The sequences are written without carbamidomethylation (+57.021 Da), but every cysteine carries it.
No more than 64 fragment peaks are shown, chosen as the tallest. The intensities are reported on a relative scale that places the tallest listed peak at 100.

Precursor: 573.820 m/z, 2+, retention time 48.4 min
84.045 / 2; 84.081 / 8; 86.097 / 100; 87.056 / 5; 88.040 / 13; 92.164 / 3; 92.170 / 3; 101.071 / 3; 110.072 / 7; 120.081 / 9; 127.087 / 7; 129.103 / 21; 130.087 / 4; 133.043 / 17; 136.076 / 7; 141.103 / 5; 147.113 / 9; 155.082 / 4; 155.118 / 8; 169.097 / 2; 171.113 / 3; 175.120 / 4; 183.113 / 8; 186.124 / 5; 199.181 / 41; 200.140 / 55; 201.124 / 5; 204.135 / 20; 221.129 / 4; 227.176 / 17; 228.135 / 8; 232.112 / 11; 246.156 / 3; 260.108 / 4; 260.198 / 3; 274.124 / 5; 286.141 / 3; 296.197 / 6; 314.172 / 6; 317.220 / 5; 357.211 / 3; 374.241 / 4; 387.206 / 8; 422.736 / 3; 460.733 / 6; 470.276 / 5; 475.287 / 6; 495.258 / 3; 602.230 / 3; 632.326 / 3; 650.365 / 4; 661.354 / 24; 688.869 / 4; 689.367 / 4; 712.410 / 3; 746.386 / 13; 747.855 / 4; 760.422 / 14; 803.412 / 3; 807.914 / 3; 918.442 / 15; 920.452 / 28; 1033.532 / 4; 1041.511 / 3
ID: ILCVGETGLGK
Match confidence: more likely than not
Other possibilities: ILCVGETGIGK [less likely]
I/L variants: identical fragment masses.
Observed mass: 1145.625 Da
Peak annotations (best match): immonium E-H2O 84.045 | immonium K-NH3 84.081 | immonium L/I 86.097 | y1-H2O 129.103 | y1-NH3 130.087 | immonium C(cam) 133.043 | y1 147.113 | int. GL 171.113 | y2-H2O 186.124 | a2 199.181 | y2 204.135 | b2 227.176 | int. GLG 228.135 | int. CV-CO 232.112 | int. CV 260.108 | int. LC 274.124 | int. VGE 286.141 | y3 317.220 | y4-NH3 357.211 | y4 374.241 | b3 387.206 | y9²⁺ 460.733 | y5 475.287 | y7 661.354 | y8 760.422 | y9 920.452 | y10 1033.532

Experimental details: Organism(s): Mus musculus. Experimental condition: material: brain tryptic digest; dose: 100 ng peptide injected. Proteolytic enzyme: trypsin. Recorded with HCD fragmentation (instrument: Q Exactive).